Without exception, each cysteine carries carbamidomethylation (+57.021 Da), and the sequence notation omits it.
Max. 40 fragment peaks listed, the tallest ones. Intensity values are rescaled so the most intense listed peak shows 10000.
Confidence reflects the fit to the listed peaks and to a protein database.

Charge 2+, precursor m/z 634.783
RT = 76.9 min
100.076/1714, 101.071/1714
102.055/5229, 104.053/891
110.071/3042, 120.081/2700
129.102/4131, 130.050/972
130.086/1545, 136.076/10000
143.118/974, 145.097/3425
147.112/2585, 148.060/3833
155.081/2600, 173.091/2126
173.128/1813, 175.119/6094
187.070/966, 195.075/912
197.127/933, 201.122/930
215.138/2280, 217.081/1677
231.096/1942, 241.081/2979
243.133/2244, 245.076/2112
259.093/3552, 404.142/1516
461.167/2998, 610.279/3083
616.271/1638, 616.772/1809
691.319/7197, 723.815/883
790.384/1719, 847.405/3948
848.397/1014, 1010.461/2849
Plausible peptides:
#1 EEYGVCENLR | 99%
Modified residues: only the fixed ones
Elemental formula: C52H81N15O20S
Matched intensity: 48%
Backbone bonds with an ion: 5 of 9
Order not shown by the fragments: C6-L9
Explained peaks: a1 (102.06), immonium Y (136.08), y1 (175.12), a2 (231.10), b2-H2O (241.08), b2 (259.09), b3-H2O (404.14), b4-H2O (461.17), y5 (691.32), y6 (790.38), y7 (847.41), y8 (1010.46)

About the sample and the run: Sample from Homo sapiens. Experimental condition: material: colorectal tissue, microdissected cells (FFPE); clinical group: adenoma. Protein digestion was performed with trypsin. Spectra were acquired by HCD fragmentation.